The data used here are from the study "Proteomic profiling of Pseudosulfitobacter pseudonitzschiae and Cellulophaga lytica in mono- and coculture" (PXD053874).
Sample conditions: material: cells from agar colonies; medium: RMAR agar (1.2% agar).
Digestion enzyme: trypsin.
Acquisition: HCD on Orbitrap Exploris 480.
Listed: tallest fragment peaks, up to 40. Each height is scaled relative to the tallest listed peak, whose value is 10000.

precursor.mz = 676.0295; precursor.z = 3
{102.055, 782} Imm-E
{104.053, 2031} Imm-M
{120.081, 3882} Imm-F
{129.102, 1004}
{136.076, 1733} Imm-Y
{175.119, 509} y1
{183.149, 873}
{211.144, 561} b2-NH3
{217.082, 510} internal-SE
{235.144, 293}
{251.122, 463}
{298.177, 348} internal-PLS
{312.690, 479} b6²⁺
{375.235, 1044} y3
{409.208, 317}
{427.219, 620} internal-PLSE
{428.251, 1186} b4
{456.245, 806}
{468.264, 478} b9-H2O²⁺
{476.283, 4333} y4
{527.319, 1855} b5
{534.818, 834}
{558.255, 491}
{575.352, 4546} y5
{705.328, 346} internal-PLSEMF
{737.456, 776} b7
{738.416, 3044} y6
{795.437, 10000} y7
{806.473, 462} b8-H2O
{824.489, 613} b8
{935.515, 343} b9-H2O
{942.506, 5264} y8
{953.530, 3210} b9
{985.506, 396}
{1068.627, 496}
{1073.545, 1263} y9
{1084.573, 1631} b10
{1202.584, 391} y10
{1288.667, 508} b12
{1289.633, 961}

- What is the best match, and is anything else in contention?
  VKAEVPLSEMFGYVTSLR, 0.99